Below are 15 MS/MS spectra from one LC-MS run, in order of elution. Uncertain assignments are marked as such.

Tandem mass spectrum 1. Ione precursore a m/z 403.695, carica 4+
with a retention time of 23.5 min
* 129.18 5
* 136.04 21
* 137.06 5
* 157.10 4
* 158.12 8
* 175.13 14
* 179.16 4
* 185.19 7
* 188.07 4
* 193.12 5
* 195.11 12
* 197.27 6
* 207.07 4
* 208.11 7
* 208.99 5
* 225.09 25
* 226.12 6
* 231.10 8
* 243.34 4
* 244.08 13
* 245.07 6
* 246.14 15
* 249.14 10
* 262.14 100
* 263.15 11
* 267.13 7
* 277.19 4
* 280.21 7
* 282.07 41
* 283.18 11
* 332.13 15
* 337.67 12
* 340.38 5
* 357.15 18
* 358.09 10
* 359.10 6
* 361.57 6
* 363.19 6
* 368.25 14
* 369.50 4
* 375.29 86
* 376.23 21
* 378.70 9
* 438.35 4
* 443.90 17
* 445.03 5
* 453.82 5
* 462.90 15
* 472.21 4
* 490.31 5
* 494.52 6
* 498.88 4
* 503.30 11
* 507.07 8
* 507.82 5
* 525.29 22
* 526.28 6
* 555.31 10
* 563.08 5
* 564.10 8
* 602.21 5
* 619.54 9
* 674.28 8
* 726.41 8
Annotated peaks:
y_2	262.14
y_3	375.29
b_3	282.07
b_2	225.09
y_9^2	525.29
immonium Y	136.04
y_3 isotope	376.23
y_8^2	443.90
y_1	175.13
y_6^2	337.67
y_4	503.30
b_10^2	555.31
b_11^2	619.54
y_6	674.28
y_1-NH3	158.12
b_5	563.08
y_1-H2O	157.10
b_2-H2O	207.07
Best hit: SHGQDYLVGNKLSR, carrying a calcium ion in place of two protons (+37.947 Da) at an undetermined site
ID confidence: fairly confident
Other candidates: nothing close
Observed mass: 1610.751 Da

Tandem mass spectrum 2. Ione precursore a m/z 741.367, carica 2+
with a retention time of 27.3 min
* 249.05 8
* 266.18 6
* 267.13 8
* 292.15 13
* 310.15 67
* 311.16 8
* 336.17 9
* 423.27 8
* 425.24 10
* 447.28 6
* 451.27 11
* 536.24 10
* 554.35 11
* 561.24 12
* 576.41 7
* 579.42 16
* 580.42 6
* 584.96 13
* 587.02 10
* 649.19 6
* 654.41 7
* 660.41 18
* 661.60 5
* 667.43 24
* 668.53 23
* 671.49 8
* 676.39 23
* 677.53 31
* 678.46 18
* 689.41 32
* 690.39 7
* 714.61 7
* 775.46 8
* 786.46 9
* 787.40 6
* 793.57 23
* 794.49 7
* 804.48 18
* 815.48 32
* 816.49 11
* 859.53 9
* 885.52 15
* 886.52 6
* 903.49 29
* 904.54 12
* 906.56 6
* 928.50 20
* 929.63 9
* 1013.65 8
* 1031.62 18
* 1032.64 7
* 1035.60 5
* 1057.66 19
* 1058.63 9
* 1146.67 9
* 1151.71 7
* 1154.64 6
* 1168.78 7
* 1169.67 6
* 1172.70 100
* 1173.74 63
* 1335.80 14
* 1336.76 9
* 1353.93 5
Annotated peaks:
b_10	1172.70
y_2	310.15
b_10 isotope	1173.74
b_7	815.48
y_7	903.49
y_5	667.43
b_8	928.50
b_9	1057.66
y_6	804.48
y_8	1031.62
b_6-H2O	660.41
b_5	579.42
y_7-H2O	885.52
b_11	1335.80
y_9^2	584.96
y_7 isotope	904.54
y_4	554.35
b_4	451.27
b_7 isotope	816.49
b_10^2	587.02
y_4-H2O	536.24
y_3	425.24
b_11 isotope	1336.76
b_8 isotope	929.63
b_9 isotope	1058.63
y_6-H2O	786.46
y_8-H2O	1013.65
a_4	423.27
y_8 isotope	1032.64
y_9-NH3	1151.71
y_9	1168.78
b_5 isotope	580.42
b_10-H2O	1154.64
y_9 isotope	1169.67
Best hit: ALEHKVDLEDYK + a sodium ion in place of a proton (+21.982 Da) (site open)
ID confidence: fairly confident
Other candidates: nothing close
Observed mass: 1480.719 Da

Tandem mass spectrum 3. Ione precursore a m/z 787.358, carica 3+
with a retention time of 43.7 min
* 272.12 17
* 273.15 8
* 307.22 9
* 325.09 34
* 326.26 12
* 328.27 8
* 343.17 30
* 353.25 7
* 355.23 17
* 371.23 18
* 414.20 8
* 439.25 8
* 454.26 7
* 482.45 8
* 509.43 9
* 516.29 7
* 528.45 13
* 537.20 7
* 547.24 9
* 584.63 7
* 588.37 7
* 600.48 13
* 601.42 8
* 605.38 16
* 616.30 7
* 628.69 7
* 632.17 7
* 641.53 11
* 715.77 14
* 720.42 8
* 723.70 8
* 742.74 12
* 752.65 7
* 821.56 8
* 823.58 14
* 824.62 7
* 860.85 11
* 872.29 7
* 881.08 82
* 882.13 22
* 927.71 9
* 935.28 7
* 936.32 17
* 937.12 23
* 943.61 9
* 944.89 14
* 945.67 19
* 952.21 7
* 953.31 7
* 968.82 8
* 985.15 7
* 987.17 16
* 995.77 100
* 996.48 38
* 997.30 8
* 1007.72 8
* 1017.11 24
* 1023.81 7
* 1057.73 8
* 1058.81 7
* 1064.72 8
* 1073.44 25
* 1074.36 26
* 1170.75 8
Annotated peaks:
y_17^2	995.77
y_15^2	881.08
a_4	343.17
y_19^2	1073.44
b_4	371.23
b_3	272.12
y_5	605.38
y_16^2	944.89
y_9^2	528.45
b_6	600.48
y_6	720.42
y_12^2	723.70
y_10	1170.75
y_7	821.56
y_19-H2O^2	1064.72
b_5-H2O	454.26
y_5-NH3	588.37
b_4-H2O	353.25
Best hit: VDGVTQNSNFQN[+0.9840]SFTDQDSKK
ID confidence: tentative
Other candidates: VDGVTQN[+0.9840]SNFQNSFTDQDSKK (doubtful); VDGVTQNSN[+0.9840]FQNSFTDQDSKK (doubtful); VDGVTQNSNFQ[+0.9840]NSFTDQDSKK (doubtful)
The peaks do not settle the modification site.
Protein match: Ig-like domain-containing protein (JEQ12_013893, A0A836A6X3) | Protein positions: 49-69 | Observed mass: 2359.052 Da

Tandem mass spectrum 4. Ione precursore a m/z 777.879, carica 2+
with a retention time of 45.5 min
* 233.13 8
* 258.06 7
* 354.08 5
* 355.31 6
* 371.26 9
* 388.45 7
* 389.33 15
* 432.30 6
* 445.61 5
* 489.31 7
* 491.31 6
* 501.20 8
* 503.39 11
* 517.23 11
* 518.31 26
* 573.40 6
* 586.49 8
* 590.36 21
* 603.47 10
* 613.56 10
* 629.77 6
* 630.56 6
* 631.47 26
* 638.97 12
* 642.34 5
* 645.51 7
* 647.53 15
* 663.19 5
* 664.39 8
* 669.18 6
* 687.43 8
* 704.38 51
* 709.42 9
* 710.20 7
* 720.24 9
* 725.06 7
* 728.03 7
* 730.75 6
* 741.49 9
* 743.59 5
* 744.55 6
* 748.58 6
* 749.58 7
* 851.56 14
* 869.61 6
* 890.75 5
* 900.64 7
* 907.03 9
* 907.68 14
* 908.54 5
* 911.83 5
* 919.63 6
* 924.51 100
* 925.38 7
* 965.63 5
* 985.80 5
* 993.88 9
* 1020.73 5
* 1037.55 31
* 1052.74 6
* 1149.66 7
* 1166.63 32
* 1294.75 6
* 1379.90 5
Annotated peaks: no assignments
Best hit: unassigned
Observed mass: 1553.743 Da

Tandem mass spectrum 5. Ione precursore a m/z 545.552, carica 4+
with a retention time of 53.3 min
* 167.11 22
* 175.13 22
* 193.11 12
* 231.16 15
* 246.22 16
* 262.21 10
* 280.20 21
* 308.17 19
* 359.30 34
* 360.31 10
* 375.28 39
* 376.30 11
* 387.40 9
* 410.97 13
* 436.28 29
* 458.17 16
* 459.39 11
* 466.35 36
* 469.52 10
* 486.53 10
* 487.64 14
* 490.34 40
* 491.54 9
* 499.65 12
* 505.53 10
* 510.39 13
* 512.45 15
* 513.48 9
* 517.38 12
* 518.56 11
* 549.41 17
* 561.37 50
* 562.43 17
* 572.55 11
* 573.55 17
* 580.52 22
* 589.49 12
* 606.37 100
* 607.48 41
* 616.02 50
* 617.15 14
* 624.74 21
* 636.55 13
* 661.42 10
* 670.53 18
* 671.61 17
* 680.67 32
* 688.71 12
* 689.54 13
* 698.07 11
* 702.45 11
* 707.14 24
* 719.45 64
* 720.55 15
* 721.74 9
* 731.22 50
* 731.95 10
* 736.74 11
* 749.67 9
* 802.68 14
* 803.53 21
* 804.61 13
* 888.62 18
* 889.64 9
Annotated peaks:
b_6	606.37
b_7	719.45
y_13^2	731.22
y_11^2	616.02
y_5	561.37
b_6 isotope	607.48
y_4	490.34
y_3	375.28
y_8^2	466.35
y_12^2	680.67
b_4	436.28
a_1	167.11
y_1	175.13
y_10^2	580.52
y_7	803.53
a_2	280.20
b_2	308.17
b_5	549.41
y_5 isotope	562.43
b_7 isotope	720.55
y_7 isotope	804.61
y_6	689.54
b_8^2 or y_11^3	410.97
y_3 isotope	376.30
y_2	262.21
y_4 isotope	491.54
Best hit: H[+57.0215]LAGLGLTEAIDKNKADLSR
ID confidence: tentative
Other candidates: [+57.0215]-HLAGLGLTEAIDKNKADLSR (doubtful)
The peaks do not settle the modification site.
Observed mass: 2178.179 Da

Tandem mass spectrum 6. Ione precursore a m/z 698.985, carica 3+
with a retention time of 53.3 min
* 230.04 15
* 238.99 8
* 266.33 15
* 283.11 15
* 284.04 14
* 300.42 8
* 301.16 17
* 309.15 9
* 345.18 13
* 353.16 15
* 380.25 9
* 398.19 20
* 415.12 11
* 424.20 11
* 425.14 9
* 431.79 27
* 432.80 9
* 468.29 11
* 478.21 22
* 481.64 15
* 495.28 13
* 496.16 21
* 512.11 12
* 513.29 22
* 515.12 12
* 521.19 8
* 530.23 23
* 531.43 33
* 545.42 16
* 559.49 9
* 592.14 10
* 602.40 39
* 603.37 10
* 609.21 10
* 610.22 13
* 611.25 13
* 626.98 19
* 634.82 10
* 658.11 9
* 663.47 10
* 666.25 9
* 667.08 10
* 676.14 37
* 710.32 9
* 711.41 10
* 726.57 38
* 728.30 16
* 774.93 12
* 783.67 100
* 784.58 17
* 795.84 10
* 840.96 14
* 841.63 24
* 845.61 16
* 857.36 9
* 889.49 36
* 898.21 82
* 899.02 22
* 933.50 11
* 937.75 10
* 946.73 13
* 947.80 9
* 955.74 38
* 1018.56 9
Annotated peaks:
y_13^2	783.67
y_15^2	898.21
y_10^2	602.40
y_16^2	955.74
y_12^2	726.57
y_11^2	676.14
y_4	531.43
b_5	530.23
b_5-NH3 or y_4-H2O	513.29
b_4-NH3	398.19
b_3	301.16
b_7-NH3	728.30
y_9^2	545.42
b_3-H2O	283.11
y_14^2	840.96
b_5-H2O	512.11
b_4	415.12
Best hit: ANN[+0.9840]NDNTFNQVSEDLRSR
ID confidence: tentative
Other candidates: ANNN[+0.9840]DNTFNQVSEDLRSR (tentative); AN[+0.9840]NNDNTFNQVSEDLRSR (doubtful)
The peaks do not settle the modification site.
Observed mass: 2093.933 Da

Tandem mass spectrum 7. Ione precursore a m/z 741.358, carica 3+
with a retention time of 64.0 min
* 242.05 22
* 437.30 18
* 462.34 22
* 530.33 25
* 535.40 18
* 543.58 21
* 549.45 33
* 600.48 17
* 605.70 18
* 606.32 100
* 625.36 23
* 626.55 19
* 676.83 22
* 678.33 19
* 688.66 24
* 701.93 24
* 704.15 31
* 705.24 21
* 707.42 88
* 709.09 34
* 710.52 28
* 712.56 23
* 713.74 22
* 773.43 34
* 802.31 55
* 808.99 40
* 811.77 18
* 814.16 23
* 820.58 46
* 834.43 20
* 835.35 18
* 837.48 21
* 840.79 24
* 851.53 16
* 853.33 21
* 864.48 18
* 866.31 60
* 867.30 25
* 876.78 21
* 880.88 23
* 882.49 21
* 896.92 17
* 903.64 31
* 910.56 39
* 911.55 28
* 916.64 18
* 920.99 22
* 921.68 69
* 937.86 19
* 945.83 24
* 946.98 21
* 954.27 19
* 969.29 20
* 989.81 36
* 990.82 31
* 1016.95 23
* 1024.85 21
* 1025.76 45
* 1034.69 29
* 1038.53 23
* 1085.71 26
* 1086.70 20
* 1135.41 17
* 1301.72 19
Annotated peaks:
y_5	606.32
y_6	707.42
y_8	921.68
y_7	820.58
b_10	1025.76
b_15^2	808.99
y_4	549.45
y_9	1034.69
b_13^2	701.93
b_18^2	945.83
y_3	462.34
b_16^2	837.48
b_8-NH3	834.43
b_12	1301.72
b_8	851.53
Best hit: QSN[+0.9840]SKYAASSYLTLTGSEWK
ID confidence: leaning
Other candidates: Q[+0.9840]SNSKYAASSYLTLTGSEWK (doubtful)
The peaks do not settle the modification site.
Observed mass: 2221.052 Da

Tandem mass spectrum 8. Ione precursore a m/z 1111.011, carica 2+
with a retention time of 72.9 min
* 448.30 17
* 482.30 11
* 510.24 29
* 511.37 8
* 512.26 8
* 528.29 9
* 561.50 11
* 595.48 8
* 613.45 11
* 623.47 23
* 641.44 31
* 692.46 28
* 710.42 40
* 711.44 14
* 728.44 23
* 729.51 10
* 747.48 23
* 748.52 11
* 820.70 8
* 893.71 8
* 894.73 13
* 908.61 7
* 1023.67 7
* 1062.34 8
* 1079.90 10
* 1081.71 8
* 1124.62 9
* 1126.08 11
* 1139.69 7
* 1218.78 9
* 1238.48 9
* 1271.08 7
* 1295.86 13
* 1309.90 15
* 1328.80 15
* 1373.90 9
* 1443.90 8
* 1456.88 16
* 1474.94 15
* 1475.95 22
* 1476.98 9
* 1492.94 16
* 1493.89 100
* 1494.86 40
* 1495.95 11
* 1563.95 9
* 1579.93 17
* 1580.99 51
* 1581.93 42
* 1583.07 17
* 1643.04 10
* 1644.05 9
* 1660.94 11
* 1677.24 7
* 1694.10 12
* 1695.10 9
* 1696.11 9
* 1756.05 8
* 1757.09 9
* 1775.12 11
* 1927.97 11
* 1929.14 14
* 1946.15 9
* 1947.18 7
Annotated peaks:
y_13	1493.89
y_14	1580.99
y_14 isotope	1581.93
b_7-H2O	710.42
y_13 isotope	1494.86
b_6	641.44
b_5-H2O	510.24
b_7	728.44
b_6-H2O	623.47
y_6	747.48
y_13-H2O	1475.95
y_4	448.30
b_14-H2O	1456.88
b_14	1474.94
b_13-H2O	1309.90
b_7-H2O isotope	711.44
y_7	894.73
y_11	1295.86
y_15	1694.10
b_18-H2O	1927.97
a_6	613.45
b_15	1660.94
y_6 isotope	748.52
y_5	561.50
b_15-H2O	1643.04
b_7 isotope	729.51
b_16-NH3	1757.09
y_9	1124.62
b_18	1946.15
b_5	528.29
y_14-NH3	1563.95
y_13-H2O isotope	1476.98
b_15-H2O isotope	1644.05
y_15 isotope	1695.10
b_5-H2O isotope	511.37
b_16-H2O	1756.05
b_18 isotope	1947.18
b_9-H2O	908.61
y_8	1023.67
y_15-NH3	1677.24
Best hit: EGFGHLSPTGNTEFWLGN[+0.9840]EK
ID confidence: fairly confident
Other candidates: nothing close
Observed mass: 2220.007 Da

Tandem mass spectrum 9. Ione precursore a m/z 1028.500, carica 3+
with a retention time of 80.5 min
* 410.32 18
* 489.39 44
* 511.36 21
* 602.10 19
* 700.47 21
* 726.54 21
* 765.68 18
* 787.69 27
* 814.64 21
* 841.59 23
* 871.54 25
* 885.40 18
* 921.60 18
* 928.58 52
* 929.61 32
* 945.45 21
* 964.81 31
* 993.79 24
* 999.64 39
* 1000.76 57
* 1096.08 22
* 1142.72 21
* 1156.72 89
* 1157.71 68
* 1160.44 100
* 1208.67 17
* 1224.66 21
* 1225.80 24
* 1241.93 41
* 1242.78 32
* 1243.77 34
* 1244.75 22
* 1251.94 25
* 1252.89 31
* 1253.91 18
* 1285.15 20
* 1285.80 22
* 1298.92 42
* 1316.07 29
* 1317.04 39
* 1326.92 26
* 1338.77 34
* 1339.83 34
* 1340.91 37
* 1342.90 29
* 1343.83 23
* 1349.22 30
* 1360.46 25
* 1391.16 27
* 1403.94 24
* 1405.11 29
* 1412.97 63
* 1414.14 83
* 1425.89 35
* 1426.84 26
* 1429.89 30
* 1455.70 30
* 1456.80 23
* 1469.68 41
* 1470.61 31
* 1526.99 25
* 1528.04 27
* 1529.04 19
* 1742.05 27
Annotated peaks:
b_21^2	1160.44
b_10	1156.72
b_10 isotope	1157.71
b_25^2	1412.97
b_8	928.58
y_4	489.39
b_26^2	1469.68
b_22^2	1241.93
y_26^3 or a_9	999.64
y_12	1425.89
b_11	1243.77
b_24-H2O^2	1339.83
y_11	1338.77
b_8 isotope	929.61
y_17^2	964.81
b_13	1429.89
b_12	1342.90
y_15	1742.05
y_13 isotope	1528.04
y_12 isotope	1426.84
y_15^2	871.54
y_13	1526.99
b_25-H2O^2	1403.94
b_11-H2O	1225.80
b_12 isotope	1343.83
b_11 isotope	1244.75
b_7	814.64
b_6	700.47
y_6	765.68
y_23^3	885.40
Best hit: SVEDLRNNVESVSQTSSSTFEYITQLK with a sodium ion in place of a proton (+21.982 Da) (unlocalised)
ID confidence: fairly confident
Other candidates: nothing close
Observed mass: 3082.478 Da

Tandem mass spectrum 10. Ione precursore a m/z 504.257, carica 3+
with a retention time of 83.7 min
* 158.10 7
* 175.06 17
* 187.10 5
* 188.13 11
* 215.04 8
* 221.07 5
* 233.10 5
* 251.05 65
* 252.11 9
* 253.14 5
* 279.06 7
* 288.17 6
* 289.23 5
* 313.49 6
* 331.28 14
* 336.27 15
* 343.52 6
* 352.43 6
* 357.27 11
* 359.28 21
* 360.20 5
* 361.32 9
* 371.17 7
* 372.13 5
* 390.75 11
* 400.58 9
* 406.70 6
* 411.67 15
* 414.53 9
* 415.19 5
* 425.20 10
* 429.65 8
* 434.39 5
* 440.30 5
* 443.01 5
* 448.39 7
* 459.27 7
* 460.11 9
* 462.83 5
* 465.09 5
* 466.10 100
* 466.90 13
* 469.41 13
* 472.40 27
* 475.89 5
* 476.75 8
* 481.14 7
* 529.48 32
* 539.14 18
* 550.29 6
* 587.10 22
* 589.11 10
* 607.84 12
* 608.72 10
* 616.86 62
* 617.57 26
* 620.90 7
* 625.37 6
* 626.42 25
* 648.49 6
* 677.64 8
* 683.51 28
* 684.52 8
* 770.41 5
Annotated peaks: no assignments
Best hit: unassigned
Observed mass: 1509.749 Da

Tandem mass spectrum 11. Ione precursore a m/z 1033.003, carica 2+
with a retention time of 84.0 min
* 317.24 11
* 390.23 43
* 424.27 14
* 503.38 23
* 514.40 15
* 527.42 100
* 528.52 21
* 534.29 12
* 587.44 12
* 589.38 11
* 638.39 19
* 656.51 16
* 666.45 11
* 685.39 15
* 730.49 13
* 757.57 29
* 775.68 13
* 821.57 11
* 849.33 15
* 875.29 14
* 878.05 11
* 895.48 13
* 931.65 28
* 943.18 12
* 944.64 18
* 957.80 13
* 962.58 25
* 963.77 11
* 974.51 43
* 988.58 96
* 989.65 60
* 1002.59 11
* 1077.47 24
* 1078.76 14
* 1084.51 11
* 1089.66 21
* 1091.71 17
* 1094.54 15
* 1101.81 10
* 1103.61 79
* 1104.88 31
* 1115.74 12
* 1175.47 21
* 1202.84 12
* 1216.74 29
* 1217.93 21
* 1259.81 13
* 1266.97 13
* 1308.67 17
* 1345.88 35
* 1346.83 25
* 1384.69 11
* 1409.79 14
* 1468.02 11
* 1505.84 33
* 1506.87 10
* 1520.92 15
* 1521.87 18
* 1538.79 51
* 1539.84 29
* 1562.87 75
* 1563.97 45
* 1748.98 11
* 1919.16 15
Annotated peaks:
y_5	527.42
y_9	988.58
y_10	1103.61
y_14	1562.87
y_9 isotope	989.65
b_13	1538.79
y_14 isotope	1563.97
b_3	390.23
y_12	1345.88
y_13	1505.84
b_13 isotope	1539.84
y_7	757.57
y_11	1216.74
y_8	931.65
b_8	962.58
y_12 isotope	1346.83
b_9	1077.47
b_4	503.38
y_11 isotope	1217.93
y_5 isotope	528.52
b_8-H2O	944.64
b_11	1308.67
y_6	656.51
b_12	1409.79
b_15	1748.98
y_3	317.24
b_8 isotope	963.77
a_7	821.57
y_13 isotope	1506.87
Best hit: FELLGC[+57.0215]ELDGC[+71.0371]TEPLGLK
ID confidence: fairly confident
Other candidates: nothing close
Observed mass: 2063.991 Da

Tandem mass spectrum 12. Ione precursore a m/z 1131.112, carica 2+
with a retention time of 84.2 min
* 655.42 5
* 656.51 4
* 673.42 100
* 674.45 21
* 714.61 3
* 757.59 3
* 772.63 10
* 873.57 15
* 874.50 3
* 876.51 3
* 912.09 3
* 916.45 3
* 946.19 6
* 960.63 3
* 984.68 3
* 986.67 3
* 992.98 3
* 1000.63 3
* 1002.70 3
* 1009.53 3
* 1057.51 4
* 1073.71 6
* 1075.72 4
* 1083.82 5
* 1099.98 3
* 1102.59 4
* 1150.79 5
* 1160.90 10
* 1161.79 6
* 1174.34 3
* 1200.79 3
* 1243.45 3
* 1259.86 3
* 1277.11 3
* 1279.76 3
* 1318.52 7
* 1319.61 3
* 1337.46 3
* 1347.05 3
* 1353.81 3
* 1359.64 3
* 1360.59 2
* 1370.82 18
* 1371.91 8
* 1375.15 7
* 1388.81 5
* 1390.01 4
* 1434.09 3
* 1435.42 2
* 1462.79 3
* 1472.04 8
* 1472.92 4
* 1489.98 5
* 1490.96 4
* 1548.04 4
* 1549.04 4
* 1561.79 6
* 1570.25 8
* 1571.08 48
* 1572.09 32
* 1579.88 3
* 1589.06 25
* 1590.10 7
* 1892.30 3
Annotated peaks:
y_6	673.42
b_15-H2O	1571.08
b_15-H2O isotope	1572.09
b_15	1589.06
y_6 isotope	674.45
b_13-H2O	1370.82
y_8	873.57
y_7	772.63
y_11	1160.90
b_14-H2O	1472.04
b_15 isotope	1590.10
y_11 isotope	1161.79
y_18^2	946.19
b_13	1388.81
b_14	1489.98
b_10-H2O	1083.82
y_6-H2O	655.42
y_15 isotope	1549.04
y_15	1548.04
b_14 isotope	1490.96
b_9-H2O	984.68
y_13	1347.05
b_9	1002.70
y_8 isotope	874.50
b_6	714.61
y_12	1259.86
y_14	1434.09
y_9	986.67
Best hit: [+57.0215]-ISLPFVNSSVSSLTVPSSNIR
ID confidence: leaning
Other candidates: nothing close
Observed mass: 2260.209 Da

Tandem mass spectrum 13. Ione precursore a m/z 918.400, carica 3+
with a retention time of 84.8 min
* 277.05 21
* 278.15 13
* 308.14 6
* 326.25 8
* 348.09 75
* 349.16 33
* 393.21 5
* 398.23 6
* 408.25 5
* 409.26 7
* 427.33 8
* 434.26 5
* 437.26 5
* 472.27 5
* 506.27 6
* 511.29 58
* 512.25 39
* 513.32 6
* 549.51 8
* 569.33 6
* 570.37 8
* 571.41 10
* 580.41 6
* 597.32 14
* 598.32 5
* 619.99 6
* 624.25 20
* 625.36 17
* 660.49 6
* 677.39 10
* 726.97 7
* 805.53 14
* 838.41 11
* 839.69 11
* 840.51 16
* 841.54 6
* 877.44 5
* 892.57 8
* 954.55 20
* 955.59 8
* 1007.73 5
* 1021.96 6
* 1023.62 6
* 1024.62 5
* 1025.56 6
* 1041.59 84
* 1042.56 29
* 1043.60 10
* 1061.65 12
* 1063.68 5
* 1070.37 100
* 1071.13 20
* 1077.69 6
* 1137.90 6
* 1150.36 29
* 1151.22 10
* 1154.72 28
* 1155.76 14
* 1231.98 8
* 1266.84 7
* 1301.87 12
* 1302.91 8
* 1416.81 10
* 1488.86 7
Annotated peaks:
y_19^2	1070.37
y_9	1041.59
y_9 isotope	1042.56
y_20^2	1150.36
y_10	1154.72
y_8	954.55
y_7	840.51
y_10 isotope	1155.76
b_5-H2O	597.32
y_11	1301.87
y_6	677.39
y_11 isotope	1302.91
y_21^2	1231.98
y_5	549.51
y_8 isotope	955.59
a_4	427.33
b_13^2	726.97
y_6-NH3	660.49
y_7 isotope	841.54
y_9-H2O	1023.62
b_4-H2O	437.26
b_5-H2O isotope	598.32
Best hit: FGSYC[+57.0215]PTTC[+57.0215]GIADFLSNYQTSVDK, carrying a sodium ion in place of a proton (+21.982 Da) at an undetermined site
ID confidence: tentative
Other candidates: nothing close
Observed mass: 2752.178 Da

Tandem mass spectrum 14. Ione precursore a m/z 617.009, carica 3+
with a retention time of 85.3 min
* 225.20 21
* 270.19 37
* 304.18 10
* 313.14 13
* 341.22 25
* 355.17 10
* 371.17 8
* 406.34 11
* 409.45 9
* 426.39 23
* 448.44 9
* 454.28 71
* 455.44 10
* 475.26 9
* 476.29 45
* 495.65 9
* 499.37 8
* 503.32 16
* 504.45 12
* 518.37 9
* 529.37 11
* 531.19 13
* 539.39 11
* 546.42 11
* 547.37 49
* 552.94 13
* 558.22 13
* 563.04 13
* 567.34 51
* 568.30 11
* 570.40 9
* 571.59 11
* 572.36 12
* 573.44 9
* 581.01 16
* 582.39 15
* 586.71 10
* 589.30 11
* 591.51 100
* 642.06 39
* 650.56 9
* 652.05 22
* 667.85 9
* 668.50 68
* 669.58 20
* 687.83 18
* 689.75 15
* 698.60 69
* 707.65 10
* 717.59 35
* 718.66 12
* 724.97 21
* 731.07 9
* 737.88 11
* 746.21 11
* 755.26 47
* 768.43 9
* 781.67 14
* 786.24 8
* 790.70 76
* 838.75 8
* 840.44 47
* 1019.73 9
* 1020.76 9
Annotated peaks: no assignments
Best hit: no reliable match
Observed mass: 1848.005 Da

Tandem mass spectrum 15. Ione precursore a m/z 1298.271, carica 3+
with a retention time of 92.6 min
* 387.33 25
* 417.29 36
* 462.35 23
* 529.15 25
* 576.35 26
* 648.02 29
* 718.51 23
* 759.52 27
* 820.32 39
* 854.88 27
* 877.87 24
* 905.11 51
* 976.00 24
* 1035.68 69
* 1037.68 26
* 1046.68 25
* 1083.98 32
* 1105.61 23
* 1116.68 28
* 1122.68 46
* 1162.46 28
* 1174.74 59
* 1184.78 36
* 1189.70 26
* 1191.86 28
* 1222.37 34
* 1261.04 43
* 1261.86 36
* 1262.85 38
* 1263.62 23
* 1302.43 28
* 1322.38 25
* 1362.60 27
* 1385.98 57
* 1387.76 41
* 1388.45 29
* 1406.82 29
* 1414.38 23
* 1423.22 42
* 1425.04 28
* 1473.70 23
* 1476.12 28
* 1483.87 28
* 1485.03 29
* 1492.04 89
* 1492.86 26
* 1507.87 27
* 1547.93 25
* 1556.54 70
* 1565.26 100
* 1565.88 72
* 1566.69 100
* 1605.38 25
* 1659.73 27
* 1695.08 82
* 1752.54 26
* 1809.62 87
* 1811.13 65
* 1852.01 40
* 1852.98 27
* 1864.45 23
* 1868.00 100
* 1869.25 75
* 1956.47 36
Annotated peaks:
y_26^2	1565.26
b_27^2	1566.69
y_25^2	1492.04
b_14	1565.88
y_8	1035.68
y_15^2	905.11
y_24^2	1423.22
y_23^2	1387.76
y_3	417.29
b_26^2	1485.03
y_6	759.52
b_24-H2O^2 or b_24-NH3^2	1362.60
b_5	576.35
b_9	1046.68
b_14-H2O	1547.93
y_24-H2O^2	1414.38
Best hit: DLYLASVFHATAFEWDTDGNPFDQDIYGREELR as its M+2 isotope
ID confidence: fairly confident
Other candidates: nothing close
Observed mass: 3891.791 Da (M+2 peak)

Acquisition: The sample was prepared from Ovis aries. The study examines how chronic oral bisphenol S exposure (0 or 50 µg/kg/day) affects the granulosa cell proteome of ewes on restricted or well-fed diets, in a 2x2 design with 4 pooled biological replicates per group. Sample conditions: strain: Ile-de-France; material: granulosa cells from preovulatory follicles; fraction: gel band 3. The digest was prepared with trypsin. Spectra were acquired on LTQ Orbitrap Velos. Fragments were measured at unit resolution, so match them within 0.5 m/z.